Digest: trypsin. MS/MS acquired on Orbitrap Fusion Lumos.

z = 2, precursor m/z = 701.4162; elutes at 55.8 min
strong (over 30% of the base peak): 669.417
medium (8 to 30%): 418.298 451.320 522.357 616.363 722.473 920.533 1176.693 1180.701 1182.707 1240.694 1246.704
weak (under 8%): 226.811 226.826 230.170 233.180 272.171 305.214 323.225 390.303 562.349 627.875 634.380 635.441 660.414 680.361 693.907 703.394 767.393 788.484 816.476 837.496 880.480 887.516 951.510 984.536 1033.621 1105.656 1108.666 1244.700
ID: [TMTpro]-LM[Oxidation]DSIAK[TMTpro]
Confidence in the match: near certain, 99%
Alternative assignments: none in contention
PTMs: a TMTpro tag on the N-terminus, oxidation on M2 and a TMTpro tag on K7
Formula: C49[13C]14H110N10[15N]4O18S
Calculated monoisotopic mass: 1400.8194 Da
Intensity explained: 63%
Measured neutral mass: 1400.818 Da
Matched peaks: 669.417 p-CH4SO^2+ | 722.473 y4 | 522.357 y2 | 418.298 b1 | 451.320 y1 | 616.363 b3-CH4SO | 920.533 y6-CH4SO | 390.303 a1 | 680.361 b3 | 887.516 b6-CH4SO | 305.214 cleaved tag | 816.476 b5-CH4SO | 837.496 y5 | 703.394 b4-CH4SO | 880.480 b5 | 767.393 b4 | 635.441 y3 | 951.510 b6 | 984.536 y6